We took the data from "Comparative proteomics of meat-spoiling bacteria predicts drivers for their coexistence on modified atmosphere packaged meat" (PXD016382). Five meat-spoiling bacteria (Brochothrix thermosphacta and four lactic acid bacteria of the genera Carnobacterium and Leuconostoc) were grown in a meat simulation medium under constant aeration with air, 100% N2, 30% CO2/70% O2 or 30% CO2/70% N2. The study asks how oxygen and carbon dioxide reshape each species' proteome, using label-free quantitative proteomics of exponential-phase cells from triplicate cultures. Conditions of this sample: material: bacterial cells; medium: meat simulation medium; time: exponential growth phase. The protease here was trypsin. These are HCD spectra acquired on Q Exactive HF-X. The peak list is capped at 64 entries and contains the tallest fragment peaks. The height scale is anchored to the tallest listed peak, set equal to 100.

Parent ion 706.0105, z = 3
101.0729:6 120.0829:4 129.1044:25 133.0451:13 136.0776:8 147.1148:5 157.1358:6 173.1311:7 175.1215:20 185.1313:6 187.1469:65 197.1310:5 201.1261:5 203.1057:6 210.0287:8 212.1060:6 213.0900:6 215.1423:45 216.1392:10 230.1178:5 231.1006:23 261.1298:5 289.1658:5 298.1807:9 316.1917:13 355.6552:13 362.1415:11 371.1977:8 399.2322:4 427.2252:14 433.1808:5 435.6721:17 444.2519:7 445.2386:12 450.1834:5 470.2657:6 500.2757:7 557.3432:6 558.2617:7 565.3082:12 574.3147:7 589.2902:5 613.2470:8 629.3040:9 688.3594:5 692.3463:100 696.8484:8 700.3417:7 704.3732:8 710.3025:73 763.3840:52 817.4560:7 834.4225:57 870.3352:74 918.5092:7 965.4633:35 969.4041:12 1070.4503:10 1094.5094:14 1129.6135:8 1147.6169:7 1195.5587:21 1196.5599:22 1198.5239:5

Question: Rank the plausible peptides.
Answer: SKEVLM[Oxidation]LTQTVC[Carbamidomethyl]PYC[Carbamidomethyl]DR (confident, 99%)

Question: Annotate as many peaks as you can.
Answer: 175.1215 (y1 +R), 450.1834 (y3 +C[Carbamidomethyl]D), 613.2470 (y4 +Y), 710.3025 (y5 +P), 355.6552 (y5 2+), 870.3352 (y6 +C[Carbamidomethyl]), 435.6721 (y6 2+), 969.4041 (y7 +V), 1070.4503 (y8 +T), 1198.5239 (y9 +Q), 216.1392 (b2 +SK), 444.2519 (b4 +EV), 557.3432 (b5 +L), 704.3732 (b6 +M[Oxidation]), 817.4560 (b7 +L), 918.5092 (b8 +T), 1147.6169 (b10 +QT), 574.3147 (b10 2+), 427.2252 (b4-NH3), 1129.6135 (b10-H2O), 565.3082 (b10-H2O 2+), 700.3417 (precursor-NH3 3+), 101.0729 (Q immonium), 133.0451 (C(cam) immonium), 136.0776 (Y immonium)

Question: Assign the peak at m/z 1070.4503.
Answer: Assignment for m/z 1070.4503: y8, i.e. the last 8 residues (TVCPYCDR), charge 1+.